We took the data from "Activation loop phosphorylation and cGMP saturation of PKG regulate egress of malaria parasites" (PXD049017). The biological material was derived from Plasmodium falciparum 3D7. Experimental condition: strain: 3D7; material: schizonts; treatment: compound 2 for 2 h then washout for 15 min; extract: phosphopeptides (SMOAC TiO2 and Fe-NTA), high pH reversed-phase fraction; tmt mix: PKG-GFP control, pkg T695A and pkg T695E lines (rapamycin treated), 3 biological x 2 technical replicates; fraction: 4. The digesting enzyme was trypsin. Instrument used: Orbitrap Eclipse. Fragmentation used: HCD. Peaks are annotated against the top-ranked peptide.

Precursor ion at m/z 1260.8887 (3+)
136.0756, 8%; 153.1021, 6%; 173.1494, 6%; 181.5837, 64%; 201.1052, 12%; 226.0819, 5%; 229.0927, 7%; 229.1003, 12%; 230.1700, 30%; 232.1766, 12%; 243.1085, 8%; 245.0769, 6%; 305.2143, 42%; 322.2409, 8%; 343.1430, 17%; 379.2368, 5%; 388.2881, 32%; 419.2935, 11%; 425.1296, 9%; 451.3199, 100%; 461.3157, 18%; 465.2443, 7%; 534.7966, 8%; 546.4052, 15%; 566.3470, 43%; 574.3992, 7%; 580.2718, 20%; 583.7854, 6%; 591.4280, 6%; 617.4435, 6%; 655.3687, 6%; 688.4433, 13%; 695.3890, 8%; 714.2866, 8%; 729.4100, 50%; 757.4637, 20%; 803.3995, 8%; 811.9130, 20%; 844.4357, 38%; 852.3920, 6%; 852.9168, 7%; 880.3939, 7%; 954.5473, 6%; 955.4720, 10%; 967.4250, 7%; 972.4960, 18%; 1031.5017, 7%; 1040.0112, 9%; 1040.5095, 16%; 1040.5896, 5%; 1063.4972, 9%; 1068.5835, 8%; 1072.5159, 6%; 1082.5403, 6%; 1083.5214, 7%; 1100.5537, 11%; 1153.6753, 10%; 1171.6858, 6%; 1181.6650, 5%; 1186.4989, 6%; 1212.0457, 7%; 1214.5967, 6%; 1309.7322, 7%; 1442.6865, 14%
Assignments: {"451.3199": "y1 +K(+304.21)", "566.3470": "y2 +D", "729.4100": "y3 +Y", "844.4357": "y4 +D", "972.4960": "y5 +Q", "1100.5537": "y6 +Q", "1214.5967": "y7 +N", "1442.6865": "y9 +PM", "461.3157": "b1 +(+304.21)-R", "574.3992": "b2 +I", "688.4433": "b3 +N", "955.4720": "y5-NH3", "1082.5403": "y6-H2O", "1083.5214": "y6-NH3", "757.4637": "b4-H3PO4", "379.2368": "b4-H3PO4++", "546.4052": "a2", "201.1052": "internal PM-CO", "229.0927": "internal NN", "229.1003": "internal PM", "243.1085": "internal NQ", "245.0769": "internal ED", "343.1430": "internal PMN", "714.2866": "internal PMNQQD", "136.0756": "immonium Y", "305.2143": "cleaved tag"}
Possible peptides: {"(+304.21)-RINS(+79.97)M(+15.99)NNLQS(+79.97)EDLNNDPMNQQDYDK(+304.21)": "98%"}
Molecular formula: C136[13C]14H242N40[15N]4O61P2S2 | Calculated mass: 3779.6455 Da | Intensity explained: 55% | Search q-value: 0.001 | From protein: J domain-containing protein (PF3D7_1142100, Q8IHU4) | Organism: Plasmodium falciparum | Precursor neutral mass: 3779.644 Da